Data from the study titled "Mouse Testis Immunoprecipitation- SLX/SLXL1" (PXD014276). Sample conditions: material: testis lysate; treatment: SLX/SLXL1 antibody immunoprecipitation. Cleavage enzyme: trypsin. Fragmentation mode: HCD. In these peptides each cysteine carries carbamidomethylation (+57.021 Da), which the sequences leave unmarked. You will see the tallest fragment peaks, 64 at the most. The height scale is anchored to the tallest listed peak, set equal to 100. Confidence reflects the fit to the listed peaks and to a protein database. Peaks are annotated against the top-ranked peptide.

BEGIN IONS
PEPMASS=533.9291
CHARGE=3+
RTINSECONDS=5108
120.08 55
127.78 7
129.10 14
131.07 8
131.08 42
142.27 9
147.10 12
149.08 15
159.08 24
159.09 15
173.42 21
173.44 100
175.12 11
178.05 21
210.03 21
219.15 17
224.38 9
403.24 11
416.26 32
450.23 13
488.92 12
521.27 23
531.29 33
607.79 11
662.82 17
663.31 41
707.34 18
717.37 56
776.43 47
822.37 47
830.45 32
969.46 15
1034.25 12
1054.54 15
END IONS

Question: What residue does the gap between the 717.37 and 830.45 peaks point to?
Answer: The gap is 113.08, which matches leucine or isoleucine (L/I), residue mass 113.08.

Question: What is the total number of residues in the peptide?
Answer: Number of residues: 14.

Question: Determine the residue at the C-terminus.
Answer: R (arginine).

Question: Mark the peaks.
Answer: 175.12 y1; 416.26 y4; 531.29 y5; 717.37 y6; 830.45 y7; 1054.54 y9; 607.79 y10^2+; 159.08 b2; 662.82 y11-H2O^2+; 663.31 y11-NH3^2+; 131.08 a2; 159.09 Imm-W

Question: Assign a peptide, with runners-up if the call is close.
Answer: SAVQCSHLWDIAGR
Est. probability: 99%

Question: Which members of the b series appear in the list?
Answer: b2.